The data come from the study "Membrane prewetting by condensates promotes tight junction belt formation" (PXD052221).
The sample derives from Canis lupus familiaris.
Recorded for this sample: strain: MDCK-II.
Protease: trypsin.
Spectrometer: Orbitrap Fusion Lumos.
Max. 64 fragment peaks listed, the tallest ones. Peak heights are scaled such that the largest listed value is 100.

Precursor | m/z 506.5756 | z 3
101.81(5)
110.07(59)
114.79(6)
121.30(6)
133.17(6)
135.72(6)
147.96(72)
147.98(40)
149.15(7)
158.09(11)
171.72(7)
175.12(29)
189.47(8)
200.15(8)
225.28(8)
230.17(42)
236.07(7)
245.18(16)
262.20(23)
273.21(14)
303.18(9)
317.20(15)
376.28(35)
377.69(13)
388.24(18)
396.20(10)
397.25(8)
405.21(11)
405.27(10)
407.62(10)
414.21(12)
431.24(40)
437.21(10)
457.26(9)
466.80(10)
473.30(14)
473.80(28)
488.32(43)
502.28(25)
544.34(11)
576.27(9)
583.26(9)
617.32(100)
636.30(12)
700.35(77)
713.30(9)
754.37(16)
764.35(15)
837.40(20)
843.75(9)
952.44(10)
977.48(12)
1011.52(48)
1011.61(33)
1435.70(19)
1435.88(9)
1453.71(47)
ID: [TMT6plex]-SANM[Oxidation]DHWQQR (99%)
Mods: a TMT 6/10/11-plex tag on the N-terminus and oxidation on M4
Chemical formula: C60[13C]4H97N20[15N]O20S
Explained intensity: 43%
Backbone bonds with an ion: 8 of 9
Protein: Methionine adenosyltransferase 2 subunit beta (MAT2B, A0A8C0NJZ8)
Position in protein: 255-264
Measured neutral mass: 1516.705 Da
Ion assignments: 110.07 = Imm-H, 158.09 = y1-NH3, 175.12 = y1, 230.17 = tag ion, 303.18 = y2, 317.20 = b1, 377.69 = y5 2+, 388.24 = b2, 414.21 = y3-NH3, 431.24 = y3, 502.28 = b3, 617.32 = y4, 700.35 = b5-CH4SO, 754.37 = y5, 764.35 = b5, 837.40 = b6-CH4SO, 952.44 = y7-CH4SO